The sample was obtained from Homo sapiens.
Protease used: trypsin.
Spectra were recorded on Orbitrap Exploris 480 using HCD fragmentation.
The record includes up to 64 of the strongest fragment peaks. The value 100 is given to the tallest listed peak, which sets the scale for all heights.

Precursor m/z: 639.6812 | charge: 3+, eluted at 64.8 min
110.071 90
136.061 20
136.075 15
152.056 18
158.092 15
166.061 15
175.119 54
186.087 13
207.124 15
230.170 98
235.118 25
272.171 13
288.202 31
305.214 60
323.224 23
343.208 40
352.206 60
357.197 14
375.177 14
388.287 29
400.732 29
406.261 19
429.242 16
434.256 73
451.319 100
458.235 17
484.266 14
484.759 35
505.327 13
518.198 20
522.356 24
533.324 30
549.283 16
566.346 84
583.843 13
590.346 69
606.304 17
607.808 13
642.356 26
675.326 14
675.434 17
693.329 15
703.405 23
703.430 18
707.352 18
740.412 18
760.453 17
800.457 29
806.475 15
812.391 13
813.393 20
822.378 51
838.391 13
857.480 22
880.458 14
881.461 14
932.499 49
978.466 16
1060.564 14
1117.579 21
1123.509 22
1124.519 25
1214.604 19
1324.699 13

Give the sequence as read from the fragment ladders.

Precursor m/z 639.6812 at 3+ works out to 1916.022 Da neutral mass.

Series: y; read from: C-terminus; start: water plus a proton (19.018):
y1 451.319: +432.301 = K(+304.21)
y2 566.346: +115.027 = D
y3 703.405: +137.059 = H
y4 800.457: +97.052 = P
y5 857.480: +57.023 = G
y ion 1214.604: +357.124 = unidentified residues
Beyond the last y ion, up to the whole peptide (MH+): 702.43 = unidentified residues

b ladder, starting at 1.007 for a proton, read from the N-terminus:
b1 434.256: +433.249 = E with the terminal +304.21
b2 533.324: +99.068 = V
b3 590.346: +57.022 = G
b4 703.430: +113.084 = L/I
b5 760.453: +57.023 = G
b7 932.499: +172.046 = a gap, perhaps D + G
b8 1060.564: +128.065 = Q
b9 1117.579: +57.015 = G

Result: [TMTpro]-EVGLG{172.046}QGPHDK[TMTpro], incomplete where a mass is shown. Read L as L or I.

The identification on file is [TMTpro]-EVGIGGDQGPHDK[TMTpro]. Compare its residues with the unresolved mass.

GD weighs 172.048, for the gap of 172.046.
Total: 1916.025 Da calculated, 1916.022 Da from the precursor.

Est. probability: 0.99
Fragment annotation:
ion	m/z
imm. H	110.071
int. QG-CO	158.092
int. QG	186.087
int. PH-CO	207.124
int. PH	235.118
tag ion	305.214
y(3)^2	352.206
y(4)^2	400.732
a(1)	406.261
y(5)^2	429.242
b(1)	434.256
y(1)	451.319
y(6)-H2O^2	484.266
y(6)-NH3^2	484.759
a(2)	505.327
b(2)	533.324
y(2)	566.346
b(3)	590.346
y(9)^2	607.808
a(4)	675.434
y(3)	703.405
b(4)	703.430
b(5)	760.453
y(4)	800.457
y(5)	857.480
b(7)	932.499
b(8)	1060.564
b(9)	1117.579
y(9)	1214.604